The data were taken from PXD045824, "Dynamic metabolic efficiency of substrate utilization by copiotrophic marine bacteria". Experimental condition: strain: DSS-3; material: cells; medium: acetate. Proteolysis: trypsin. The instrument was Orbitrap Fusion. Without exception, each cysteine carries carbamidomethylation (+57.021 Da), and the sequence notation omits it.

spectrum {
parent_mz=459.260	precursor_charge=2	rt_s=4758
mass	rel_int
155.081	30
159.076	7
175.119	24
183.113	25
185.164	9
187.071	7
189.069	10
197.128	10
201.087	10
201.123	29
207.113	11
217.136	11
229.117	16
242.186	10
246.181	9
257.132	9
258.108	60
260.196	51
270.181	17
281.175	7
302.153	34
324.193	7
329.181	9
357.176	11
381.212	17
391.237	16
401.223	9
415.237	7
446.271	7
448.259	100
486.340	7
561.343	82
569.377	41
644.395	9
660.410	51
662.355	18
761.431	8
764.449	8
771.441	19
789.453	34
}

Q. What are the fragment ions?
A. 189.069 = internal-GM; 201.087 = internal-AE; 201.123 = internal-EV-CO; 229.117 = internal-EV; 242.186 = y2-H2O+; 258.108 = b3+; 260.196 = y2+; 270.181 = internal-VIG; 281.175 = y5++; 302.153 = internal-IGM; 329.181 = a4+; 357.176 = b4+; 391.237 = y3+; 401.223 = internal-VIGM; 415.237 = internal-IGML; 448.259 = y4+; 561.343 = y5+; 660.410 = y6+; 771.441 = y7-H2O+; 789.453 = y7+

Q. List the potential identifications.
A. GAEVIGMLK - 0.99

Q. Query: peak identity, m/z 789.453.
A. You are looking at y7+ at m/z 789.453, which corresponds to the last 7 residues (EVIGMLK), charge 1+.